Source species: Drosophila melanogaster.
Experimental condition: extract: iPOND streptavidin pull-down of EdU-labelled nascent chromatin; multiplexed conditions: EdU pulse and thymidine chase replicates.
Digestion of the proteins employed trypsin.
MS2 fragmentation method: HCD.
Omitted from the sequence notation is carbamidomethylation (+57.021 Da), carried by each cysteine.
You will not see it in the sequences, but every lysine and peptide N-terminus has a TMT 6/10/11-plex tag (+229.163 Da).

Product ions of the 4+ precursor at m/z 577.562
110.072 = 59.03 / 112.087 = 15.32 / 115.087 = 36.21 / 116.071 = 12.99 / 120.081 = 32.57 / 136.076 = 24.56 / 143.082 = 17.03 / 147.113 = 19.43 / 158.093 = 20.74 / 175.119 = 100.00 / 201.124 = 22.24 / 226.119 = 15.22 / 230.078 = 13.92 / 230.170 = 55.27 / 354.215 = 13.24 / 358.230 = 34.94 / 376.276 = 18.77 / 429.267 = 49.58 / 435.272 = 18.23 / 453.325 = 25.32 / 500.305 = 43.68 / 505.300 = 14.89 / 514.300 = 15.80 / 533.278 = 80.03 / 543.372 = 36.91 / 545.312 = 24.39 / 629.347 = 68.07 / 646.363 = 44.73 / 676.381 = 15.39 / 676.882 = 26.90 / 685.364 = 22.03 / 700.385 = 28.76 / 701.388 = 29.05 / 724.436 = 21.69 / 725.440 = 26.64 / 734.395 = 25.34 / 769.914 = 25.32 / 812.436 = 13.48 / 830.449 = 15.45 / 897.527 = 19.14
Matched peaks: [(175.119, "y1 +R"), (514.300, "y4 +PLE"), (724.436, "y6 +PL"), (358.230, "b1 +Q"), (429.267, "b2 +A"), (500.305, "b3 +A"), (629.347, "b4 +E"), (700.385, "b5 +A"), (158.093, "y1-NH3"), (112.087, "Imm-R-NH3"), (230.170, "tag ion")]
Best candidate: QAAEAAADNVEQRPLPLER
Confidence in the match: high, 90%
Mods: only the fixed ones
Theoretical neutral mass: 2306.2182 Da
Intensity explained: 38%
Cleavages seen: 8 of 18
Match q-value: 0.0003
Measured neutral mass: 2306.219 Da